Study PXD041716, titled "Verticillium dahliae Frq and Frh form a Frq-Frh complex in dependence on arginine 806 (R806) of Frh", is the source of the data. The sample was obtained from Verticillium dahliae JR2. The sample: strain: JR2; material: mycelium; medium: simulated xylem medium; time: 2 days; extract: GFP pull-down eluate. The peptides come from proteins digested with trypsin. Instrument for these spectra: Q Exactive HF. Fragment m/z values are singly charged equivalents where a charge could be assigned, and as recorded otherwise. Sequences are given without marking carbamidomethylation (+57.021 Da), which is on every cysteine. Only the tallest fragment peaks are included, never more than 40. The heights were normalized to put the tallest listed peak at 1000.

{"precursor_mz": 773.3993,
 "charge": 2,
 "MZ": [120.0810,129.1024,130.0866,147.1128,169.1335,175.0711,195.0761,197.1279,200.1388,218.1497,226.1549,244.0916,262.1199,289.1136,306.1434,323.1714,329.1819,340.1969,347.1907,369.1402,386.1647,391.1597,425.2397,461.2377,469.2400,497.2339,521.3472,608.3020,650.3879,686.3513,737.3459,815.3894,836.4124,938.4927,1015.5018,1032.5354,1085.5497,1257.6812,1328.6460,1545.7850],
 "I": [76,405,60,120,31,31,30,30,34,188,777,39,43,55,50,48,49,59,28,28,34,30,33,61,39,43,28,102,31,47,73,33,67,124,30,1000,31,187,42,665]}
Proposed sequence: SSNPKPVVEFNEAK (confidence 99%)
Mods: none; Chemical formula: C68H108N18O23; Calculated mass: 1544.7835 Da; Explained intensity: 95%; Backbone bonds with an ion: 11 of 13; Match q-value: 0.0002; Source protein: 5-methyltetrahydropteroyltriglutamate--homocysteine S-methyltransferase (BJF96_g7492, A0A2J8FR33); Species: Verticillium dahliae
Ion assignments:
147.11	y1
218.15	y2
347.19	y3
461.24	y4
608.30	y5
737.35	y6
836.41	y7
1032.54	y9
1257.68	y11
175.07	b2
289.11	b3
386.16	b4
938.49	b9
1328.65	b12
129.10	y1-H2O
130.09	y1-NH3
200.14	y2-H2O
329.18	y3-H2O
1015.50	y9-NH3
369.14	b4-NH3
497.23	b5-NH3
1545.79	p
169.13	int. PV-CO
197.13	int. PV
226.15	int. PK
244.09	int. NE
262.12	int. FN
340.20	int. NPK
391.16	int. EFN
425.24	int. PVVE
521.35	int. PKPVV
650.39	int. PKPVVE
686.35	int. PVVEFN
120.08	F immonium